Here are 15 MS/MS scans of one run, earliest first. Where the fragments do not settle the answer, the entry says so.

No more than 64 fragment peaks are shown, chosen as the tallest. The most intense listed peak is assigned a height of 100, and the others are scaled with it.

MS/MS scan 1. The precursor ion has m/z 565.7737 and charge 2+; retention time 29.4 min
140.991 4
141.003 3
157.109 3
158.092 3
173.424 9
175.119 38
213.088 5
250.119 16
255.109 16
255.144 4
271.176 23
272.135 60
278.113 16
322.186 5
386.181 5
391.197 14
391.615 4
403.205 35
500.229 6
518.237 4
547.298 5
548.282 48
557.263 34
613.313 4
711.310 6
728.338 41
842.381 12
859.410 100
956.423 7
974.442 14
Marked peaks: 175.119 (y1 +R); 403.205 (y3 +NN); 518.237 (y4 +D); 859.410 (y7 +PMI); 974.442 (y8 +D); 272.135 (b2 +RD); 500.229 (b4 +PM); 613.313 (b5 +I); 728.338 (b6 +D); 842.381 (b7 +N); 956.423 (b8 +N); 157.109 (y1-H2O); 158.092 (y1-NH3); 386.181 (y3-NH3); 255.109 (b2-NH3); 711.310 (b6-NH3); 557.263 (precursor-NH3²⁺); 213.088 (int(DP))
Best match: RDPMIDNNR (very high)
Chemical formula: C44H75N17O16S
Error: +2.7 ppm
Intensity explained: 73%
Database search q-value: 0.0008
Source protein: Protein arginine N-methyltransferase 5 (PRMT5, O14744)
Precursor neutral mass: 1129.533 Da
Order taken from the database: P3-M4

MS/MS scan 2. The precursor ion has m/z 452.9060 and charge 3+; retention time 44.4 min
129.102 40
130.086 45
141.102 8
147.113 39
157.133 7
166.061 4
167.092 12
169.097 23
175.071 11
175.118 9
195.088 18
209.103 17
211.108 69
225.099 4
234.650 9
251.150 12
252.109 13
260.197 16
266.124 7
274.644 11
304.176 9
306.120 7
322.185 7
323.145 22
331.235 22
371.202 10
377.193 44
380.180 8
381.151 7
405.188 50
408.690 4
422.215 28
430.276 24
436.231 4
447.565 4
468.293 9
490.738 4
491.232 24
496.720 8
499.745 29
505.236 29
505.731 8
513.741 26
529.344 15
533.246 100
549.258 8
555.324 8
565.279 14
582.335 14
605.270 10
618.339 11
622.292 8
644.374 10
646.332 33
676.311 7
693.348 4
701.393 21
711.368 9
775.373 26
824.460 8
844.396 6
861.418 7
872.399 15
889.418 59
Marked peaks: 147.113 (y1 +K); 260.197 (y2 +L); 331.235 (y3 +A); 468.293 (y4 +H); 234.650 (y4²⁺); 582.335 (y5 +N); 824.460 (y7 +LE); 211.108 (b2 +LN[Ammonia-loss]); 405.188 (b4 +GH); 533.246 (b5 +Q); 646.332 (b6 +L); 775.373 (b7 +E); 889.418 (b8 +N); 513.741 (b9²⁺ +H); 549.258 (b10²⁺ +A); 129.102 (y1-H2O); 130.086 (y1-NH3); 377.193 (a4); 618.339 (a6); 861.418 (a8); 167.092 (int(GH-CO)); 195.088 (int(GH)); 209.103 (int(HA)); 252.109 (int(NH)); 266.124 (int(HQ)); 322.185 (int(HAL)); 323.145 (int(GHQ)); 381.151 (int(ENH)); 436.231 (int(GHQL))
Best match: LN[Ammonia-loss]GHQLENHALK (low) / LNGHQ[Ammonia-loss]LENHALK (very low)
The fragments leave the site open.
Precursor neutral mass: 1355.696 Da

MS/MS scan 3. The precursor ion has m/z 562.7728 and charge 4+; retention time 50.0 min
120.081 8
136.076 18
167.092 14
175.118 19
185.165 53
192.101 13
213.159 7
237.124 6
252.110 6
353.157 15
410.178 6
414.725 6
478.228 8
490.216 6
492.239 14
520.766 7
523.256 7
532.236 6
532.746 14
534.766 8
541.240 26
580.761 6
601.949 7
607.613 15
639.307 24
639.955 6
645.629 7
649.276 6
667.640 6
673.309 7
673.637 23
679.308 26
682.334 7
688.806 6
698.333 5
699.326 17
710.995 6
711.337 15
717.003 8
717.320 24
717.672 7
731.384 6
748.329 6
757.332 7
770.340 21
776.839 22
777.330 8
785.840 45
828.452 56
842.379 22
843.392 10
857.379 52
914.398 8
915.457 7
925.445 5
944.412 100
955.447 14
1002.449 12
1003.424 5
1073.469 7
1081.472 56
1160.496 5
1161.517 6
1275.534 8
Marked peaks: 175.118 (y1 +R); 492.239 (y3 +WM); 639.307 (y4 +F); 770.340 (y5 +M); 857.379 (y6 +S); 944.412 (y7 +S); 1081.472 (y8 +H); 541.240 (y8²⁺); 688.806 (y11²⁺ +TGH); 785.840 (y12²⁺ +H[Carbamidomethyl]); 842.379 (y13²⁺ +I); 607.613 (y14³⁺ +H); 645.629 (y15³⁺ +N); 679.308 (y16³⁺ +T); 717.003 (y17³⁺ +L); 213.159 (b2 +VL); 532.236 (y8-H2O²⁺); 776.839 (y12-H2O²⁺); 777.330 (y12-NH3²⁺); 185.165 (a2); 252.110 (int(NH)); 353.157 (int(TNH)); 490.216 (int(H[Carbamidomethyl]TGH)); 120.081 (imm(F))
Best match: VLTNHIH[Carbamidomethyl]TGHHSSMFWMR (very low) / VLTNHIHTGH[Carbamidomethyl]HSSMFWMR (very low) / VLTNH[Carbamidomethyl]IHTGHHSSMFWMR (very low)
The fragments leave the site open.
Precursor neutral mass: 2247.062 Da

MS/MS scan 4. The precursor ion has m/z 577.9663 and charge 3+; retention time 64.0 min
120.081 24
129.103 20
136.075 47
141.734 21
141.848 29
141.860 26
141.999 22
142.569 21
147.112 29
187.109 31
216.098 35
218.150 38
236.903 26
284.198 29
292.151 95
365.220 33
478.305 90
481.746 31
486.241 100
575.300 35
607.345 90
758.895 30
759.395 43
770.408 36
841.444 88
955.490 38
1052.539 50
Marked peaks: 147.112 (y1 +K); 218.150 (y2 +A); 365.220 (y3 +F); 478.305 (y4 +L); 607.345 (y5 +E); 770.408 (y6 +Y); 841.444 (y7 +A); 955.490 (y8 +N); 1052.539 (y9 +P); 575.300 (y10²⁺ +P); 758.895 (y13²⁺ +NRP); 216.098 (b2 +SQ); 486.241 (b4 +NR); 292.151 (b5²⁺ +P); 481.746 (b9²⁺); 129.103 (y1-H2O); 759.395 (b7-H2O); 120.081 (imm(F)); 136.075 (imm(Y))
Best match: SQNRPPPNAYELFAK (very high)
Chemical formula: C78H118N22O23
Error: +1.8 ppm
Intensity explained: 82%
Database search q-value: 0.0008
Source protein: Protein arginine N-methyltransferase 5 (PRMT5, O14744)
Precursor neutral mass: 1730.877 Da
Order taken from the database: S1-Q2, N3-R4

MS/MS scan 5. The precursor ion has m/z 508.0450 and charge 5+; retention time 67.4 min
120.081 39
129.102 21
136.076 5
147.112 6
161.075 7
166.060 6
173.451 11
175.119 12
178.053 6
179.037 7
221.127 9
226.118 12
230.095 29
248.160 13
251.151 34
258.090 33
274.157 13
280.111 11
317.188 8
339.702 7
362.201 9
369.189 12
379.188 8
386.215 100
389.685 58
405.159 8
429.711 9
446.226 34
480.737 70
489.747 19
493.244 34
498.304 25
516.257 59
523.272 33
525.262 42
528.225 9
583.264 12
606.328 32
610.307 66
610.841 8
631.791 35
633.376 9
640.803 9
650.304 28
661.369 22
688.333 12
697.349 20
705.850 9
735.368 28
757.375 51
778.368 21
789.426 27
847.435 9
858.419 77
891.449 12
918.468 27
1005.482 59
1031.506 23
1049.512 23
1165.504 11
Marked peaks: 175.119 (y1 +R); 386.215 (y3 +PN); 523.272 (y4 +H); 610.307 (y5 +S); 757.375 (y6 +F); 379.188 (y6²⁺); 858.419 (y7 +T); 429.711 (y7²⁺); 1005.482 (y8 +F); 1165.504 (y9 +C[Carbamidomethyl]); 583.264 (y9²⁺); 631.791 (y10²⁺ +P); 251.151 (b2 +LH); 650.304 (b5 +N[Deamidated]FH); 778.368 (b6 +Q); 389.685 (b6²⁺); 891.449 (b7 +L); 446.226 (b7²⁺); 489.747 (b8²⁺ +S); 1049.512 (b9 +A); 525.262 (b9²⁺); 369.189 (y3-NH3); 480.737 (b8-H2O²⁺); 1031.506 (b9-H2O); 516.257 (b9-H2O²⁺); 226.118 (int(PQ)); 230.095 (int(PC[Carbamidomethyl]-CO)); 258.090 (int(PC[Carbamidomethyl])); 405.159 (int(PC[Carbamidomethyl]F)); 120.081 (imm(F))
Best match: LHN[Deamidated]FHQLSAPQPC[Carbamidomethyl]FTFSHPNR (high)
Chemical formula: C114H162N34O31S
Error: +0.8 ppm
Intensity explained: 71%
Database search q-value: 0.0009
Source protein: Protein arginine N-methyltransferase 5 (PRMT5, O14744)
Precursor neutral mass: 2535.189 Da
Order taken from the database: L1-H2, N3-H5, P10-Q11, P19-N20

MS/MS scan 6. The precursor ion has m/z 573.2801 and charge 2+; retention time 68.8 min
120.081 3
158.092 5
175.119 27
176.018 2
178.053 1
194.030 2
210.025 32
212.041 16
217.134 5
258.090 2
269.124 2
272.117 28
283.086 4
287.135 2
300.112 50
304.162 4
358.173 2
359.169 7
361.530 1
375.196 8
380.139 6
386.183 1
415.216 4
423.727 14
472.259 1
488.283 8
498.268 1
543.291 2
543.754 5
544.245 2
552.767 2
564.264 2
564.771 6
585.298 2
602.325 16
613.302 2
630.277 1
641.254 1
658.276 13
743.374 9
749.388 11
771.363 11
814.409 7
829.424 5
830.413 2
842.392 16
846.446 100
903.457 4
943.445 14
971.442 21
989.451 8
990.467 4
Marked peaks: 175.119 (y1 +R); 304.162 (y2 +E); 375.196 (y3 +A); 488.283 (y4 +L); 602.325 (y5 +N); 749.388 (y6 +F); 846.446 (y7 +P); 423.727 (y7²⁺); 300.112 (b2 +C[Pyro-carbamidomethyl]R); 658.276 (b5 +PFN); 771.363 (b6 +L); 386.183 (b6²⁺); 842.392 (b7 +A); 971.442 (b8 +E); 158.092 (y1-NH3); 287.135 (y2-NH3); 358.173 (y3-NH3); 585.298 (y5-NH3); 829.424 (y7-NH3); 415.216 (y7-NH3²⁺); 283.086 (b2-NH3); 380.139 (b3-NH3); 641.254 (b5-NH3); 272.117 (a2); 630.277 (a5); 943.445 (a8); 564.771 (precursor-NH3²⁺); 359.169 (int(PFN)); 472.259 (int(PFNL)); 543.291 (int(PFNLA)); 120.081 (imm(F))
Best match: C[Pyro-carbamidomethyl]RPFNLAER (moderate)
Precursor neutral mass: 1144.546 Da

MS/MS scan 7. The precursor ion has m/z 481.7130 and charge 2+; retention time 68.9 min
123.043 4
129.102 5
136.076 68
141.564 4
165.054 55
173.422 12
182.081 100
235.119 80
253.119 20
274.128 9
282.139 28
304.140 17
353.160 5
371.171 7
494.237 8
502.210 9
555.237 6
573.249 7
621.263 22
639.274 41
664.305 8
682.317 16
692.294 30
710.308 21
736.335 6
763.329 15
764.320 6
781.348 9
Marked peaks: 182.081 (y1 +Y); 253.119 (y2 +A); 235.119 (b2 +HP); 639.274 (b5 +SWM); 710.308 (b6 +A); 781.348 (b7 +A); 304.140 (b3-H2O); 621.263 (b5-H2O); 692.294 (b6-H2O); 763.329 (b7-H2O); 682.317 (a6); 353.160 (int(PSW-H2O)); 371.171 (int(PSW)); 502.210 (int(PSWM)); 573.249 (int(PSWMA)); 136.076 (imm(Y))
Best match: HPSWMAAY (very high)
Chemical formula: C45H59N11O11S
Error: -0.2 ppm
Intensity explained: 76%
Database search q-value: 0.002
Source protein: Probable ATP-dependent RNA helicase DDX20 (DDX20, Q9UHI6)
Precursor neutral mass: 961.411 Da
Order taken from the database: H1-P2, S3-M5

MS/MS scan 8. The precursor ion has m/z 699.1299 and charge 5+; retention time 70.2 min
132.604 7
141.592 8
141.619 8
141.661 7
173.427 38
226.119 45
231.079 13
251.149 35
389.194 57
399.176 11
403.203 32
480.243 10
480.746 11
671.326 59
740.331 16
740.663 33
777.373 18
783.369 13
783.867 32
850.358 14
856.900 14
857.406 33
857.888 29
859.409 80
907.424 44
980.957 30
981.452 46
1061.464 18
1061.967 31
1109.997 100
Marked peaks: 403.203 (y3 +NNR); 859.409 (y7); 671.326 (y11²⁺); 783.369 (y13²⁺ +SH); 856.900 (y14²⁺ +F); 907.424 (y15²⁺ +T); 980.957 (y16²⁺ +F); 251.149 (b2 +LH); 777.373 (b6); 389.194 (b6²⁺); 480.243 (b8-H2O²⁺); 480.746 (b8-NH3²⁺); 226.119 (int(PQ)); 399.176 (int(HNF)); 783.867 (y13²⁺ iso1); 857.406 (y14²⁺ iso1); 981.452 (y16²⁺ iso1)
Best match: LHNFHQLSAPQPC[Carbamidomethyl]FTFSHPNRDPMIDNNR via the M+1 peak (very low) / LHNFHQLSAPQ[Deamidated]PC[Carbamidomethyl]FTFSHPNRDPMIDNNR (very low)
Precursor neutral mass: 3490.613 Da (M+1 peak)

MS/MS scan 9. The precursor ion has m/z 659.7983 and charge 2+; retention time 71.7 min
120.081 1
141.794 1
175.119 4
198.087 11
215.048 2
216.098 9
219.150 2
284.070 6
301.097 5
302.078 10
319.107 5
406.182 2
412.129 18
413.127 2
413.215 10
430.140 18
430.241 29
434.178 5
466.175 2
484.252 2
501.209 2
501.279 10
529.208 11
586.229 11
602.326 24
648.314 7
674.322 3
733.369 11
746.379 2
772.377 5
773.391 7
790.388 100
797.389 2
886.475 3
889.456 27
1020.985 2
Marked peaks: 175.119 (y1 +R); 430.241 (y4 +PGT); 501.279 (y5 +A); 602.326 (y6 +T); 733.369 (y7 +M); 790.388 (y8 +G); 889.456 (y9 +V); 215.048 (b2 +C[Pyro-carbamidomethyl]A); 302.078 (b3 +S); 430.140 (b4 +Q); 529.208 (b5 +V); 586.229 (b6 +G); 413.215 (y4-NH3); 484.252 (y5-NH3); 772.377 (y8-H2O); 284.070 (b3-H2O); 412.129 (b4-H2O); 501.209 (a5); 198.087 (int(SQ-H2O)); 216.098 (int(SQ))
Best match: C[Pyro-carbamidomethyl]ASQVGMTAPGTR (moderate)
Precursor neutral mass: 1317.582 Da

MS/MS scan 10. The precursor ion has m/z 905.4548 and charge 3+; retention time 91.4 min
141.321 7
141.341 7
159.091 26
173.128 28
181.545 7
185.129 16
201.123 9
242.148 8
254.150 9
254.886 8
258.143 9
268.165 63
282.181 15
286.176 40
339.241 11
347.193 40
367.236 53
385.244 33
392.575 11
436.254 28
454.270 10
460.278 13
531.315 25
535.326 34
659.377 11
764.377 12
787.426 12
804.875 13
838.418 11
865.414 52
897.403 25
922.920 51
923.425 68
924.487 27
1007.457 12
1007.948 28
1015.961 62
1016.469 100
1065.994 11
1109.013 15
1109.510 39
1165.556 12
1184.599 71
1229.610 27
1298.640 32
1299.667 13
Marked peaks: 347.193 (y3 +AEK); 460.278 (y4 +L); 531.315 (y5 +A); 659.377 (y6 +Q); 787.426 (y7 +Q); 924.487 (y8 +H); 1184.599 (y10 +PY); 1298.640 (y11 +N); 764.377 (y13²⁺ +TQ); 865.414 (y15²⁺ +SD); 922.920 (y16²⁺ +N[Deamidated]); 1015.961 (y17²⁺ +W); 1109.013 (y19²⁺ +SV); 1165.556 (y20²⁺ +I); 185.129 (b2 +LA); 286.176 (b3 +T); 385.244 (b4 +V); 258.143 (y2-H2O); 1007.457 (y17-NH3²⁺); 268.165 (b3-H2O); 367.236 (b4-H2O); 173.128 (int(TV-CO)); 201.123 (int(TV)); 159.091 (imm(W)); 923.425 (y16²⁺ iso1); 1016.469 (y17²⁺ iso1); 1109.510 (y19²⁺ iso1)
Best match: LATVISVWN[Deamidated]SDTQNPYHQQALAEK (very high)
Chemical formula: C120H184N32O40
Error: +2.9 ppm
Intensity explained: 77%
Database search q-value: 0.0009
Source protein: Gem-associated protein 4 (GEMIN4, P57678)
Precursor neutral mass: 2713.343 Da
Order taken from the database: L1-A2, S6-V7, S10-D11, T12-Q13, P15-Y16, A22-K24

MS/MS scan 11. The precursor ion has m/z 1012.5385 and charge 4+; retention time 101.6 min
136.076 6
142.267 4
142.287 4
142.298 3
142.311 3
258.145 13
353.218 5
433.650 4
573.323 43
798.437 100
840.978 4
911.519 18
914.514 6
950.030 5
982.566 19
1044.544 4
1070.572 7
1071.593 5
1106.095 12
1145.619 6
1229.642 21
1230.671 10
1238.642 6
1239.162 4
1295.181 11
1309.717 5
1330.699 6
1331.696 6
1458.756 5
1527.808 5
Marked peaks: 573.323 (y5); 798.437 (y7 +PQ); 911.519 (y8 +I); 1145.619 (y10 +YA); 1330.699 (y12 +GQ); 1458.756 (y13 +Q); 258.145 (b3 +GVT); 1070.572 (b21²⁺); 1106.095 (b22²⁺ +A); 353.218 (b4-H2O); 1229.642 (b24-NH3²⁺); 136.076 (imm(Y)); 1331.696 (y12 iso1)
Best match: GVTIPYRPKPSSSPVIFAGGQAYTIQGQYAIPQPDLTK via the M+1 peak (very low) / GVTIPYR[Deamidated]PKPSSSPVIFAGGQAYTIQGQYAIPQPDLTK (very low)
The extra dalton could be deamidation or an isotope peak.
Precursor neutral mass: 4046.125 Da (M+1 peak)

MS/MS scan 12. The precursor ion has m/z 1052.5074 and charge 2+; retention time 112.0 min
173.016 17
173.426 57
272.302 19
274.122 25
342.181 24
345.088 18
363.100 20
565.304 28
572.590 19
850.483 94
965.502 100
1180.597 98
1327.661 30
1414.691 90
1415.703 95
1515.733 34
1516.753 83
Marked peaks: 565.304 (y4); 850.483 (y7 +ATL); 965.502 (y8 +N[Deamidated]); 1180.597 (y10 +SQ); 1327.661 (y11 +F); 1414.691 (y12 +S); 1515.733 (y13 +T); 274.122 (b2 +LC[Carbamidomethyl]); 1415.703 (y12 iso1)
Best match: LC[Carbamidomethyl]DSLTSFSQN[Deamidated]ATLYLNR (high)
Chemical formula: C90H142N24O32S
Error: +2.8 ppm
Intensity explained: 70%
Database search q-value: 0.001
Source protein: Gem-associated protein 4 (GEMIN4, P57678)
Precursor neutral mass: 2103.000 Da
Order taken from the database: L1-C2, D3-L5, S9-Q10, A12-L14, Y15-R18

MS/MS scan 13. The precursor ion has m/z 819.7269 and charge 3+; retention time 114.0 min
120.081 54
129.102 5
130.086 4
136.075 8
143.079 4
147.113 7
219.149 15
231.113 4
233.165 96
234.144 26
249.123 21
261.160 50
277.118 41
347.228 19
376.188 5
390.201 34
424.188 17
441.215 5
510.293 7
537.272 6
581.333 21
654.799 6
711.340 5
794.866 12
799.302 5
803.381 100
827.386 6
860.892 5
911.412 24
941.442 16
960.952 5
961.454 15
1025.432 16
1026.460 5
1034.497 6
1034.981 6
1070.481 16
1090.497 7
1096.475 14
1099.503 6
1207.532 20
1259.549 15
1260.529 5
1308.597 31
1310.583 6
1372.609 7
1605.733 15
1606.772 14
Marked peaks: 147.113 (y1 +K); 234.144 (y2 +S); 347.228 (y3 +L); 510.293 (y4 +Y); 581.333 (y5 +A); 827.386 (y7 +MD); 941.442 (y8 +N); 1070.481 (y9 +E); 1207.532 (y10 +H); 1308.597 (y11 +T); 654.799 (y11²⁺); 711.340 (y12²⁺ +I); 1605.733 (y14 +PS); 803.381 (y14²⁺); 860.892 (y15²⁺ +D); 911.412 (y16²⁺ +T); 960.952 (y17²⁺ +V); 1034.497 (y18²⁺ +F); 261.160 (b2 +LF); 390.201 (b3 +E); 537.272 (b4 +F); 129.102 (y1-H2O); 130.086 (y1-NH3); 794.866 (y14-NH3²⁺); 1090.497 (y19-NH3²⁺); 233.165 (a2); 249.123 (int(FE-CO)); 277.118 (int(FE)); 376.188 (int(EFV)); 424.188 (int(FEF)); 120.081 (imm(F)); 136.075 (imm(Y))
Best match: LFEFVTDPSITHENMDAYLSK (very high)
Chemical formula: C111H165N25O36S
Error: +0.8 ppm
Intensity explained: 83%
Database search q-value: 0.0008
Source protein: Serine/threonine-protein kinase RIO1 (RIOK1, Q9BRS2)
Precursor neutral mass: 2456.159 Da
Order taken from the database: L1-F2, P8-S9, M15-D16

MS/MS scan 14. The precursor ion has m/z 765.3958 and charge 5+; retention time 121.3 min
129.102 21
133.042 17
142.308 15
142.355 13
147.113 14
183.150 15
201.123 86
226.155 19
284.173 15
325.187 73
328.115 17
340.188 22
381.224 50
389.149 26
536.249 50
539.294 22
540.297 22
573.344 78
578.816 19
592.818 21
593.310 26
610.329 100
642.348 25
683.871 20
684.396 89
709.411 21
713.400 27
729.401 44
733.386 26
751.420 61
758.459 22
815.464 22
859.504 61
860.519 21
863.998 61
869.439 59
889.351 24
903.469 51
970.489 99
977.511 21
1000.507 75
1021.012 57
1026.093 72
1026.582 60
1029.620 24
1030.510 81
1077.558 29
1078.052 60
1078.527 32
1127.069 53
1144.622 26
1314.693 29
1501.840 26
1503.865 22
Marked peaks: 147.113 (y1 +K); 284.173 (y2 +H); 381.224 (y3 +P); 539.294 (y5 +AS); 610.329 (y6 +A); 709.411 (y7 +V); 869.439 (y8 +C[Carbamidomethyl]); 970.489 (y9 +T); 977.511 (y18²⁺); 1021.012 (y19²⁺ +S); 1077.558 (y20²⁺ +L); 1127.069 (y21²⁺ +V); 389.149 (b3 +DIC[Carbamidomethyl]); 729.401 (b6 +IKV); 1030.510 (b8 +WD); 129.102 (y1-H2O); 593.310 (y6-NH3); 201.123 (a2); 133.042 (imm(C(cam))); 540.297 (y5 iso1); 1078.052 (y20²⁺ iso1)
Best match: DIC[Carbamidomethyl]IKVWDLAQQVVLSSYRAHAAQVTC[Carbamidomethyl]VAASPHK via the M+1 peak (low) / DIC[Carbamidomethyl]IKVWDLAQ[Deamidated]QVVLSSYRAHAAQVTC[Carbamidomethyl]VAASPHK (very low) / DIC[Carbamidomethyl]IKVWDLAQQ[Deamidated]VVLSSYRAHAAQVTC[Carbamidomethyl]VAASPHK (very low)
The extra dalton could be deamidation or an isotope peak.
Source protein: Methylosome protein WDR77 (WDR77, Q9BQA1)
Precursor neutral mass: 3821.943 Da (M+1 peak)

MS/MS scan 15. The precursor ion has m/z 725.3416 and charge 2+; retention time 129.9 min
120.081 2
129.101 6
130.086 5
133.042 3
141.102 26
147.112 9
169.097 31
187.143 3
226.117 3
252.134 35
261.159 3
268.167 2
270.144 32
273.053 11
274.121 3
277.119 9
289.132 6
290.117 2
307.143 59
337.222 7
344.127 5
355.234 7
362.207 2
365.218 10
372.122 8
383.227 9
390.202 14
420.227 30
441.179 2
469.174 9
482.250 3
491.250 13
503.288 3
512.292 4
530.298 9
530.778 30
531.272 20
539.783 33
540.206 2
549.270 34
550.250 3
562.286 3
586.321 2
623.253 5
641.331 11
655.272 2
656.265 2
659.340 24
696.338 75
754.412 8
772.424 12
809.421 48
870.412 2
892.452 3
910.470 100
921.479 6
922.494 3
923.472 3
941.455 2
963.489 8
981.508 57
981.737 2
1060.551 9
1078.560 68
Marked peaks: 147.112 (y1 +K); 307.143 (y2 +C[Carbamidomethyl]); 420.227 (y3 +I); 549.270 (y4 +E); 696.338 (y5 +F); 809.421 (y6 +L); 910.470 (y7 +T); 981.508 (y8 +A); 1078.560 (y9 +P); 539.783 (y9²⁺); 273.053 (b2 +C[Pyro-carbamidomethyl]E); 372.122 (b3 +V); 469.174 (b4 +P); 129.101 (y1-H2O); 130.086 (y1-NH3); 289.132 (y2-H2O); 290.117 (y2-NH3); 892.452 (y7-H2O); 963.489 (y8-H2O); 482.250 (y8-H2O²⁺); 1060.551 (y9-H2O); 530.778 (y9-H2O²⁺); 531.272 (y9-NH3²⁺); 623.253 (b6-H2O); 344.127 (a3); 441.179 (a4); 141.102 (int(PA-CO)); 169.097 (int(PA)); 252.134 (int(PAT-H2O)); 261.159 (int(LF)); 268.167 (int(VPA)); 270.144 (int(PAT)); 274.121 (int(IC[Carbamidomethyl])); 277.119 (int(FE)); 362.207 (int(TLF)); 383.227 (int(PATL)); 390.202 (int(LFE)); 491.250 (int(TLFE)); 503.288 (int(LFEI)); 530.298 (int(PATLF)); 659.340 (int(PATLFE)); 120.081 (imm(F)); 133.042 (imm(C(cam)))
Best match: C[Pyro-carbamidomethyl]EVPATLFEIC[Carbamidomethyl]K (moderate)
Precursor neutral mass: 1448.669 Da

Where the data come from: The sample was obtained from Homo sapiens. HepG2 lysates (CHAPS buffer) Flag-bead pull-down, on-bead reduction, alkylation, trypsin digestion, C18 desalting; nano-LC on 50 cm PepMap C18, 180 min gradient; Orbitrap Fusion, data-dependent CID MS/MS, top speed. Sample details: strain: HepG2; material: cell lysate; extract: anti-Flag pull-down; time: 24 h after adenovirus. Digestion of the proteins employed trypsin. Peptides were fragmented with HCD and the spectra were recorded on Orbitrap Fusion.